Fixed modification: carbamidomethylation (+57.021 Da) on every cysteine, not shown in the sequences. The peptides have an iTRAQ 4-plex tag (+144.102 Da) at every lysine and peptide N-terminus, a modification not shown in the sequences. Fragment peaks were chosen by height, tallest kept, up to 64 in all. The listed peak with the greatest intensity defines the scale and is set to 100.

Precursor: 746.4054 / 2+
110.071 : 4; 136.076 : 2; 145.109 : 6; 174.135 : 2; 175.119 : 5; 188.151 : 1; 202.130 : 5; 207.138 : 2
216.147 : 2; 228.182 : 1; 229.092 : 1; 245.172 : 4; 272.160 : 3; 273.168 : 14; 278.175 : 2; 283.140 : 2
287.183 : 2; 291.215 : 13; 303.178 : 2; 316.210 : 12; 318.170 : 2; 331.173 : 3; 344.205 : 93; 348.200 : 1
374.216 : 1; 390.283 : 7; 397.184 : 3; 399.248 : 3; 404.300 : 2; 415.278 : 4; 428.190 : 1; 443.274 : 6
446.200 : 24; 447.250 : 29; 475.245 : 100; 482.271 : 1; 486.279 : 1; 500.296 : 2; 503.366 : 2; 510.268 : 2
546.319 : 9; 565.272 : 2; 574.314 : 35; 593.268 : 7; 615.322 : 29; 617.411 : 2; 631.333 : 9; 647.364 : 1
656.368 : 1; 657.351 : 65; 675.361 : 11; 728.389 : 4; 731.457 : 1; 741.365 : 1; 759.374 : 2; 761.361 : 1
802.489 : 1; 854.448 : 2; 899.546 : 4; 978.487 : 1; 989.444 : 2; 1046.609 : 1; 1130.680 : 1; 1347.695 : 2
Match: GEDFPANNIVK
Confidence: 90%
Runners-up: none
Mods: only the fixed ones | Error: -0.7 ppm | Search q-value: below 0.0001 | Protein: Translocon-associated protein subunit alpha (Ssr1, Q9CY50) | Protein positions: 92-102 | Protein's organism: Mus musculus | Precursor neutral mass: 1490.796 Da
Identified fragments:
ion	m/z
cleaved tag	145.11
a1	174.14
b1	202.13
y1	291.22
a2	303.18
b2	331.17
y2	390.28
b3-H2O	428.19
b3	446.20
y3	503.37
a4	565.27
b4	593.27
y4	617.41
y5	731.46
b6	761.36
y6	802.49
y7	899.55
b8	989.44
y8	1046.61

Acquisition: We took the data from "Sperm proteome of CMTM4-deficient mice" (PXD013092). The sample under study is from Mus musculus. Sample details: material: sperm; itraq mix: Cmtm4 knockout and wild type. Proteolysis: trypsin. Instrument for these spectra: Q Exactive.